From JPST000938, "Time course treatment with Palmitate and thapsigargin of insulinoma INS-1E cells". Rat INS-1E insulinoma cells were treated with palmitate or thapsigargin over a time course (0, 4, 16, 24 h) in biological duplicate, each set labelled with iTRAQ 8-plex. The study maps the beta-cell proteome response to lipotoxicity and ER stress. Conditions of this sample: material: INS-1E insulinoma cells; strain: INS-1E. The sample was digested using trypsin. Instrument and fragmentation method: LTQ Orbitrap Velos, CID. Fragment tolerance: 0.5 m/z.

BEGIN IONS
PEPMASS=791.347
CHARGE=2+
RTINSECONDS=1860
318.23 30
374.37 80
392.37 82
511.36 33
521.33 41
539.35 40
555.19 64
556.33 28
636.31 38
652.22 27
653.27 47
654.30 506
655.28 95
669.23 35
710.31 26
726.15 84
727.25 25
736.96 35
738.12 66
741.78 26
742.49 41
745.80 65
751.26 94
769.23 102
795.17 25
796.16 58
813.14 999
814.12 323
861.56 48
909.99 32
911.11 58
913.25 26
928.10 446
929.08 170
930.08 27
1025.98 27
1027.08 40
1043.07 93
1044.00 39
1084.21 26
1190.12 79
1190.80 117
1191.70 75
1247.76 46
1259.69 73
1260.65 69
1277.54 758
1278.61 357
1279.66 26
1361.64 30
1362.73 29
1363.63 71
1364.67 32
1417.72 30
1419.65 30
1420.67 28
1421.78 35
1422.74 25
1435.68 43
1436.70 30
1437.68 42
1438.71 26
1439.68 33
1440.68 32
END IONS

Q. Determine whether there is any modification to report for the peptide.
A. Yes: an iTRAQ 8-plex tag on the N-terminus and carbamidomethylation on C10.

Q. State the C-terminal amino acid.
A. Arginine, written R.

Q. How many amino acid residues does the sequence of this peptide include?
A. Residue count: 11.

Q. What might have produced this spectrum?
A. (itraq8)-SFDDSGNGYC(cam)R
Conf.: firm

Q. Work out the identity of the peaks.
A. 813.14 = y7, 654.30 = b3, 928.10 = y8, 814.12 = y7 isotope, 929.08 = y8 isotope, 769.23 = b4, 655.28 = b3 isotope, 751.26 = b4-H2O, 1043.07 = y9, 726.15 = y6, 392.37 = b1, 555.19 = y4, 796.16 = y7-NH3, 911.11 = y8-NH3, 521.33 = b2-H2O, 539.35 = b2, 1044.00 = y9 isotope, 636.31 = b3-H2O, 669.23 = y5, 556.33 = y4 isotope, 913.25 = b6, 1084.21 = b8, 795.17 = y7-H2O, 727.25 = y6 isotope

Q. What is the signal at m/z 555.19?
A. That peak, m/z 555.19, is y4: the last 4 residues (GYCR), charge 1+.

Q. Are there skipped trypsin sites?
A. No missed sites.

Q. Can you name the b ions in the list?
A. b1, b2, b3, b4, b6 and b8.